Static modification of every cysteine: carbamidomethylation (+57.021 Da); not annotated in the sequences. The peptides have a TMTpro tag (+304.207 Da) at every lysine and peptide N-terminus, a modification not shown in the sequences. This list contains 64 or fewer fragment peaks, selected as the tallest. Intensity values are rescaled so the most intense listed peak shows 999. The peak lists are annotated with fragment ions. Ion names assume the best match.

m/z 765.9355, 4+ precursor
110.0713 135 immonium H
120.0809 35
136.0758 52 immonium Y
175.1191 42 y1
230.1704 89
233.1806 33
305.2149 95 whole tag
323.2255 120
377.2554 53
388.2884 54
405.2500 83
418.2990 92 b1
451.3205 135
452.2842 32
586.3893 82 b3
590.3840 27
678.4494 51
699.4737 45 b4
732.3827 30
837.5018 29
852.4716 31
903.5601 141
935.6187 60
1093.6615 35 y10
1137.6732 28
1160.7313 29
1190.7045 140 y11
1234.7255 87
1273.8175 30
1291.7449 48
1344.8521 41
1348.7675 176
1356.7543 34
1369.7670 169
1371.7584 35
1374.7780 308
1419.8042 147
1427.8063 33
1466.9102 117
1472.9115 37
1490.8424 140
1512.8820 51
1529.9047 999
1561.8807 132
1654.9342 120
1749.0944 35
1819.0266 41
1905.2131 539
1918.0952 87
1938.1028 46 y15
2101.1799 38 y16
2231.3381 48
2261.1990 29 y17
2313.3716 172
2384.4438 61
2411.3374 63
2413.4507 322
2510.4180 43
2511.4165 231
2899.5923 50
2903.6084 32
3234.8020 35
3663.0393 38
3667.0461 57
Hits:
#1 LPAITCYEDAKPGLQTHGVIIR (high, 90%)
PTMs: only the fixed ones

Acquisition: The sample under study is from Rattus norvegicus. Experimental condition: material: hippocampus; time: young adult (8 weeks old at start); tmt mix: ethanol gavage and water gavage rats; fraction: 12. Enzyme used for proteolysis: trypsin. Measured on Q Exactive HF.